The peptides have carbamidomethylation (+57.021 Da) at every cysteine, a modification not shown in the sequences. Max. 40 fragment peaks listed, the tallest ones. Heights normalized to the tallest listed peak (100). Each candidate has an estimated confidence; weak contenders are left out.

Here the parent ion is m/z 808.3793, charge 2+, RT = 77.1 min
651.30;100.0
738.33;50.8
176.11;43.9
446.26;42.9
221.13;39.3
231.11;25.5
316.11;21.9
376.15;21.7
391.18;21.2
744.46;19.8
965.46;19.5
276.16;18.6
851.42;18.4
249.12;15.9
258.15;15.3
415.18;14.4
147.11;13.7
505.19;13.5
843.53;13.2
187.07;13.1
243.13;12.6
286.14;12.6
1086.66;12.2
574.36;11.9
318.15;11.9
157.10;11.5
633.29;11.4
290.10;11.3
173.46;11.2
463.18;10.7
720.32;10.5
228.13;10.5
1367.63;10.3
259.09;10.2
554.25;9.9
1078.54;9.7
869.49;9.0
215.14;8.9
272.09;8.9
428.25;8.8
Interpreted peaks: y1 +K 147.11, y2 +E 276.16, y3 +D 391.18, y4 +Y 554.25, y6 +SP 738.33, y7 +L 851.42, y9 +LN 1078.54, y12 +SSD 1367.63, b2 +FT 249.12, b6 651.30, b9 +NLS 965.46, y2-18 258.15, y6-18 720.32, b2-18 231.11, b3-18 318.15, b6-18 633.29, a2 221.13, internal-LN 228.13, internal-SSD-18 272.09, internal-SSD 290.10, internal-PYD 376.15, internal-LNLS 428.25, internal-SPYD 463.18, internal-PYDE 505.19
Assignment: FTSSDLNLSPYDEK (confidence 99%)
Calculated mass: 1614.7413 Da
Matched intensity: 64%
Bonds covered: 10 of 13
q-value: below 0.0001
Measured neutral mass: 1614.744 Da
Order not shown by the fragments: F1-T2, S3-D5
Probable co-eluting peptide: VGEEIEIVGIKPTTK [z=2] - b2 157.10, b3 286.14, b4 415.18, y4 446.26, y5 574.36, y7 744.46, y8 843.53

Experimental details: Taxon: Fusobacterium nucleatum subsp. nucleatum ATCC 23726. Conditions of this sample: strain: ATCC 23726; material: cells; genome: NZ_CP028109.1. Protease: trypsin. The spectra come from Orbitrap Fusion, and fragmentation was by HCD.